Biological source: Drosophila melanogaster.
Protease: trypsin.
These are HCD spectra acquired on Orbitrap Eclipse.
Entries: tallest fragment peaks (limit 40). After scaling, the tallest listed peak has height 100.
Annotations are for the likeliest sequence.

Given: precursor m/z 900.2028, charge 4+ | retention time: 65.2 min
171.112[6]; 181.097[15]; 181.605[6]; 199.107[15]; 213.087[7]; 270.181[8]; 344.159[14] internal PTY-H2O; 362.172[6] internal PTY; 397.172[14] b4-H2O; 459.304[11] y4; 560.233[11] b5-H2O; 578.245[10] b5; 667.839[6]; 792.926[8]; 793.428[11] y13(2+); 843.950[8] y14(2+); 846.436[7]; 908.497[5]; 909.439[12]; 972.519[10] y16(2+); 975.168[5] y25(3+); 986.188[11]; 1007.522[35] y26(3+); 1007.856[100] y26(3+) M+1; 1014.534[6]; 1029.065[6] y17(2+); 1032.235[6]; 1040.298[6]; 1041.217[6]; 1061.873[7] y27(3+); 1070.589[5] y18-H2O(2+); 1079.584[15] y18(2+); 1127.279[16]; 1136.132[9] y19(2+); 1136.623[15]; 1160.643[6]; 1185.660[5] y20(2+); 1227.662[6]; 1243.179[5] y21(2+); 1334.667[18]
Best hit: TDPTYPAGYM[Oxidation]DVITLEKTGEFFRLVYDVKGR, probability 0.90
Theoretical neutral mass: 3596.7861 Da | Backbone bonds with an ion: 12 of 30 | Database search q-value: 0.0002 | From protein: Small ribosomal subunit protein eS4 (RpS4, P41042) | Neutral mass: 3596.782 Da | Order not fixed by the main ion series: T1-T4, A7-M10, E16-K17, G19-D27, V28-R31